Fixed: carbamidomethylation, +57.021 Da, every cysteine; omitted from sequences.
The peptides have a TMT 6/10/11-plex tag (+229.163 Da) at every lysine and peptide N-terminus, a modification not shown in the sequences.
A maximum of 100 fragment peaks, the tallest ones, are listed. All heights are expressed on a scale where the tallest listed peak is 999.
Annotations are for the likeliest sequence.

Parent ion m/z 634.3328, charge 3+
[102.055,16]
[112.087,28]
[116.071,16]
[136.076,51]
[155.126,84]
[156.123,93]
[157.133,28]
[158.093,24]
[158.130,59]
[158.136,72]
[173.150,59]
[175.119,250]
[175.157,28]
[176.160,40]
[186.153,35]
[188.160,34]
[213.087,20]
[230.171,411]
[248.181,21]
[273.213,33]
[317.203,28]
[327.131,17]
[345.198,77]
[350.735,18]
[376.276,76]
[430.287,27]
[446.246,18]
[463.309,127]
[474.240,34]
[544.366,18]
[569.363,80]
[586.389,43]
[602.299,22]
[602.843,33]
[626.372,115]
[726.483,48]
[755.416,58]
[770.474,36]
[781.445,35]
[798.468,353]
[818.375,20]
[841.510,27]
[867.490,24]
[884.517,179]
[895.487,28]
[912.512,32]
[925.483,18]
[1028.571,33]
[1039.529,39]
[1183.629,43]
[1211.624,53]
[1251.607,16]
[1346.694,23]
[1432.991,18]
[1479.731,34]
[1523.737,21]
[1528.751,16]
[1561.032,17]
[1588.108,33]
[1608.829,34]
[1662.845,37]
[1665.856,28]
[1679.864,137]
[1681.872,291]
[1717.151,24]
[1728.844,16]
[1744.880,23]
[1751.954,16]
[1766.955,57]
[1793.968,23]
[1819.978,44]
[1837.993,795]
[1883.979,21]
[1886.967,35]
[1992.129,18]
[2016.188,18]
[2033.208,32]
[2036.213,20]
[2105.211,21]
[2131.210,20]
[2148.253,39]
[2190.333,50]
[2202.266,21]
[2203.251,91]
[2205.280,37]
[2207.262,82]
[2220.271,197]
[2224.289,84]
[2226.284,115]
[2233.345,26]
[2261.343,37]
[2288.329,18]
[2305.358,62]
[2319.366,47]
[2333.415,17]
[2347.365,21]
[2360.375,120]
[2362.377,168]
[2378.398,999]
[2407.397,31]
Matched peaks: 102.055 -> immonium E | 112.087 -> immonium R-NH3 | 136.076 -> immonium Y | 230.171 -> tag ion | 317.203 -> b1 | 376.276 -> y1 | 430.287 -> b2 | 463.309 -> y2 | 569.363 -> b3-NH3 | 586.389 -> b3 | 626.372 -> y3 | 755.416 -> y4 | 770.474 -> a5 | 781.445 -> b5-NH3 | 798.468 -> b5 | 884.517 -> a6 | 895.487 -> b6-NH3 | 912.512 -> b6 | 925.483 -> y6-CH4SO | 1039.529 -> y7-CH4SO | 1211.624 -> b9-CH4SO | 1251.607 -> y9-CH4SO
First choice: SIRPDNM(+15.99)SEYSK [90%]
Elemental formula: C75[13C]8H135N19[15N]2O27S
Share of listed intensity explained: 25%
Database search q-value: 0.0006
Order taken from the database: P4-D5, M7-S8

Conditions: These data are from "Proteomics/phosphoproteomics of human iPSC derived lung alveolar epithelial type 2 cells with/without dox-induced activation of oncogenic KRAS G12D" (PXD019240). The sample was prepared from Homo sapiens. Enzyme: trypsin. What were the spectra measured on? Q Exactive HF-X. Where isotope peaks gave a fragment's charge, it was converted to its singly charged m/z.